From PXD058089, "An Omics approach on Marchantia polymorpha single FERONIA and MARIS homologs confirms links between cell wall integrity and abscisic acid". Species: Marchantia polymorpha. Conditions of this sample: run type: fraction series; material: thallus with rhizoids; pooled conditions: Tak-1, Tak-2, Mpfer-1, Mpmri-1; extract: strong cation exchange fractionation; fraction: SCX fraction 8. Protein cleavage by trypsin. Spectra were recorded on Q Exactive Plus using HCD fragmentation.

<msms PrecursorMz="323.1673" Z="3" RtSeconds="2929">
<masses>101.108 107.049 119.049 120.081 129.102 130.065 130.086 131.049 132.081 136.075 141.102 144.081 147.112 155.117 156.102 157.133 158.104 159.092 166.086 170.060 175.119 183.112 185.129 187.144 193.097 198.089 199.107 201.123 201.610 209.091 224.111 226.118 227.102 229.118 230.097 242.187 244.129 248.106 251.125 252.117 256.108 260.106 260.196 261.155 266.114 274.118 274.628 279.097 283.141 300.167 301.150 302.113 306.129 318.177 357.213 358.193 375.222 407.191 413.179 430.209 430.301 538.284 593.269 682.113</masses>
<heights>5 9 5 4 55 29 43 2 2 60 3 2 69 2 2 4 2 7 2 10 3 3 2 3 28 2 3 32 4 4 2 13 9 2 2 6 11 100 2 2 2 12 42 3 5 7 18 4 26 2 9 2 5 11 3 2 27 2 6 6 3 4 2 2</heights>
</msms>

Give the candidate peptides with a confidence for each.
KDWYDIK (0.99)

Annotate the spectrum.
101.108,a1
129.102,y1-18
130.086,y1-17
136.075,imm. Y
147.112,y1
159.092,imm. W
201.123,DI-28 internal
226.118,b2-18
227.102,b2-17
229.118,DI internal
242.187,y2-18
244.129,b2
260.196,y2
274.118,DW-28 internal
279.097,YD internal
302.113,DW internal
357.213,y3-18
358.193,y3-17
375.222,y3
413.179,b3-17
430.209,b3
538.284,y4
593.269,b4

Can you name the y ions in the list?
y1, y2, y3 and y4.

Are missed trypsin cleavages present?
1, on the C-terminal side of K1.

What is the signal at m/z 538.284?
The peak at m/z 538.284 is the ion y4, which here means the last 4 residues (YDIK), charge 1+.